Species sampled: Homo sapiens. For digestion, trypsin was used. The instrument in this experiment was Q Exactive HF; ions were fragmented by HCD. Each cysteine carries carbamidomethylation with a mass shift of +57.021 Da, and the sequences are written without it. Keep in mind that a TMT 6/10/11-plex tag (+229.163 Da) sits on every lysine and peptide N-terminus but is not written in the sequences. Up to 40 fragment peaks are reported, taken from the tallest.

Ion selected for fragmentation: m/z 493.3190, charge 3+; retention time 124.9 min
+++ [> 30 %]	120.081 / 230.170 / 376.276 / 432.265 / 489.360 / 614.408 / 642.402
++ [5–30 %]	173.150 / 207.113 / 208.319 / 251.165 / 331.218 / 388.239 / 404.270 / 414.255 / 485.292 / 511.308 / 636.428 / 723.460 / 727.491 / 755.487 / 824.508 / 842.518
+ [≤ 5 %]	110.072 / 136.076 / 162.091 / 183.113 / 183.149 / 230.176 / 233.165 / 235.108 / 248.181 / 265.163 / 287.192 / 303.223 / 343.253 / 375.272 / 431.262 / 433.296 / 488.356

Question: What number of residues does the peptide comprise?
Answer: Peptide length = 9 residues.

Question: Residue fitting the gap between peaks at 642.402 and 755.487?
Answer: The observed gap, 113.085, agrees with the residue mass of leucine or isoleucine (L/I), 113.084.

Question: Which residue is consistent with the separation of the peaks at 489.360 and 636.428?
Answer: The gap comes to 147.068. The residue that fits is phenylalanine (F), residue mass 147.068.

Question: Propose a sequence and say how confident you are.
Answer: TTPLLSFLK
Conf.: 0.99

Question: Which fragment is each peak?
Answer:
immonium F	120.08
y1	376.28
b2	432.27
b4	642.40
y2	489.36
a4	614.41
tag ion	230.17
SF-CO internal	207.11
y4	723.46
b6-H2O	824.51
b1	331.22
b2-H2O	414.26
y3	636.43
b5	755.49
a2	404.27
b3-H2O	511.31
a5	727.49
b6	842.52
a1	303.22
SF internal	235.11

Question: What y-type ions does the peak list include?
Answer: y1, y2, y3 and y4.

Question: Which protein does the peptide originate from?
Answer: Regulator of nonsense transcripts 3B (UPF3B, Q9BZI7), residues 197 to 205.

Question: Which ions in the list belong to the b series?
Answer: b1, b2, b4, b5 and b6.